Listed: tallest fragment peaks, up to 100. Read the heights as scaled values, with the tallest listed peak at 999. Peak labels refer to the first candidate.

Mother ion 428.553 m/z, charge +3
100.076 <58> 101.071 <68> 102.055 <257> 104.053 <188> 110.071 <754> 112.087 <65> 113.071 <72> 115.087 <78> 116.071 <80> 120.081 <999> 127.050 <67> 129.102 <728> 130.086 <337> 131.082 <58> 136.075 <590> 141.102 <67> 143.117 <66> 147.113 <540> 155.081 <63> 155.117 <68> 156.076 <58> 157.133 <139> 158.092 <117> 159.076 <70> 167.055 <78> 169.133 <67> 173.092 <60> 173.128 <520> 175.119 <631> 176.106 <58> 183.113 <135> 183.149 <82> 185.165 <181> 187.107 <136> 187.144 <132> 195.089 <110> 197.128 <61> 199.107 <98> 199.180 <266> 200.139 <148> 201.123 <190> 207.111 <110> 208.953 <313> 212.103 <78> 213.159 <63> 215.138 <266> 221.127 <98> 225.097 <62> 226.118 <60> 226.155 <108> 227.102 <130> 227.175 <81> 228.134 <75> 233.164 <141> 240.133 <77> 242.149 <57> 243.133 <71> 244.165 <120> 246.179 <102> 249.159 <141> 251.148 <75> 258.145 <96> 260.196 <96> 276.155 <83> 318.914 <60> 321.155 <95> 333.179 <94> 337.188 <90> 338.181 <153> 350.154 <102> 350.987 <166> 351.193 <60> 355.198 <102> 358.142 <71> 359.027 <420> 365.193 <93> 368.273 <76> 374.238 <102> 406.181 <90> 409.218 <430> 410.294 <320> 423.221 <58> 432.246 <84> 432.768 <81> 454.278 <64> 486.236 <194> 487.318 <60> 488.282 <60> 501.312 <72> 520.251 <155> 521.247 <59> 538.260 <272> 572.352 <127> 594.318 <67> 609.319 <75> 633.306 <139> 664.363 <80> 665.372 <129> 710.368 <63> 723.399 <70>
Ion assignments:
175.119	y(1)
338.181	y(2)
409.218	y(3)
538.260	y(4)
228.134	b(2)
365.193	b(3)
633.306	b(6)
158.092	y(1)-NH3
321.155	y(2)-NH3
520.251	y(4)-H2O
200.139	a(2)
406.181	HGPN internal
102.055	immonium E
110.071	immonium H
112.087	immonium R-NH3
136.075	immonium Y
Best hit: NIHGPNLEAYR [0.99]
Formula: C56H86N18O17; Monoisotopic mass: 1282.6418 Da; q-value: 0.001; Protein's organism: Drosophila melanogaster; Residues whose order the peaks leave open: N1-I2, G4-N6

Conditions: Species: Drosophila melanogaster. The digesting enzyme was trypsin. Instrument: Q Exactive, HCD.